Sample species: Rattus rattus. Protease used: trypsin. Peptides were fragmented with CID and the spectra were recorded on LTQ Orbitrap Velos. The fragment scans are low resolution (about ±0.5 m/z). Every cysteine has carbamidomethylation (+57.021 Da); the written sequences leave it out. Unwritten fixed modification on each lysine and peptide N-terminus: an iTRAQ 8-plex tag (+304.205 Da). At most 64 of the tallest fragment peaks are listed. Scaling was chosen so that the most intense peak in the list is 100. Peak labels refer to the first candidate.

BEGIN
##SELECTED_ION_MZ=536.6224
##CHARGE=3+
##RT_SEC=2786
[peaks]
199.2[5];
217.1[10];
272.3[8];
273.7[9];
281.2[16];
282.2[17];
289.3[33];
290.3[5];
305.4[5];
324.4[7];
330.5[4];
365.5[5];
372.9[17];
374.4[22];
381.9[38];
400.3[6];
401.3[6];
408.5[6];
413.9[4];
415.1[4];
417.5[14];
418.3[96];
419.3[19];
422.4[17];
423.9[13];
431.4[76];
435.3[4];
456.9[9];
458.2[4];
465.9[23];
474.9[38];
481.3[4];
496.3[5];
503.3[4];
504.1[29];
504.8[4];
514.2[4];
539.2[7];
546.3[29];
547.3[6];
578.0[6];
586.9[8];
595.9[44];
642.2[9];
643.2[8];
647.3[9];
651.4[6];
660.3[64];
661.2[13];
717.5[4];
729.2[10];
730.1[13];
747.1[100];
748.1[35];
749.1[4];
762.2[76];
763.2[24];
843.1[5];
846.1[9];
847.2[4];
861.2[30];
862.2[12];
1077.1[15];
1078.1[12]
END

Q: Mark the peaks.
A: 289.3 = y2 +NR | 330.5 = y5(2+) +ELE | 747.1 = y6 +S | 374.4 = y6(2+) | 846.1 = y7 +V | 423.9 = y7(2+) | 481.3 = y8(2+) +D | 546.3 = b2 +LQ | 273.7 = b2(2+) | 647.3 = b3 +T | 762.2 = b4 +D | 381.9 = b4(2+) | 431.4 = b5(2+) +V | 474.9 = b6(2+) +S | 539.2 = b7(2+) +E | 717.5 = b10(2+) +LEN | 514.2 = y4-17 | 642.2 = y5-18 | 422.4 = b5-18(2+) | 465.9 = b6-18(2+) | 651.4 = b9-18(2+) | 418.3 = y3 or b1 | 586.9 = b8-18(2+) or y10-18(2+) | 595.9 = y10(2+) or b8(2+) | 660.3 = y5 or b9(2+) | 547.3 = b2 M+1 | 748.1 = y6 M+1 | 763.2 = b4 M+1 | 847.2 = y7 M+1

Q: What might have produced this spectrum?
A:
1. LQTDVSELENR (99%)